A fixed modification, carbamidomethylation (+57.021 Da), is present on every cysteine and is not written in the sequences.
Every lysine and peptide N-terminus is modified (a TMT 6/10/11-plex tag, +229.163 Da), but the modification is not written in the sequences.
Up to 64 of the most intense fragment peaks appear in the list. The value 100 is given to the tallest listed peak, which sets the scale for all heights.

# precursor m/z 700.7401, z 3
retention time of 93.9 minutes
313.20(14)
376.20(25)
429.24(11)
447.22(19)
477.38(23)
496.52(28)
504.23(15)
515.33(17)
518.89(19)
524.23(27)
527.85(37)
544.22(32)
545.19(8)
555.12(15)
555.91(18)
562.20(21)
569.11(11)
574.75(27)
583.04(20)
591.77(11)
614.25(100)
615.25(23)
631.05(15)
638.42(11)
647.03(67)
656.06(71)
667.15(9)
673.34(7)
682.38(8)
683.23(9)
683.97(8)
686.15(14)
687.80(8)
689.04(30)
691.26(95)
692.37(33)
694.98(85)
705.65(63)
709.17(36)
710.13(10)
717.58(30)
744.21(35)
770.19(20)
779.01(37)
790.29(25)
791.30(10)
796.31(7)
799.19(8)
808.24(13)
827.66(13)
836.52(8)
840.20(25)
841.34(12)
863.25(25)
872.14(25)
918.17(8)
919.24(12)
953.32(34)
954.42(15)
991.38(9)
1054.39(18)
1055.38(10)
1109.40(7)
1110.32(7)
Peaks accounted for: nothing assigned
First choice: no confident match

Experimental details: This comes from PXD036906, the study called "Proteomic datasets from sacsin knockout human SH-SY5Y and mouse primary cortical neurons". In terms of species, the sample is from Mus musculus. The protease here was trypsin. These are CID spectra. MS2 resolution: low (0.5 m/z tolerance).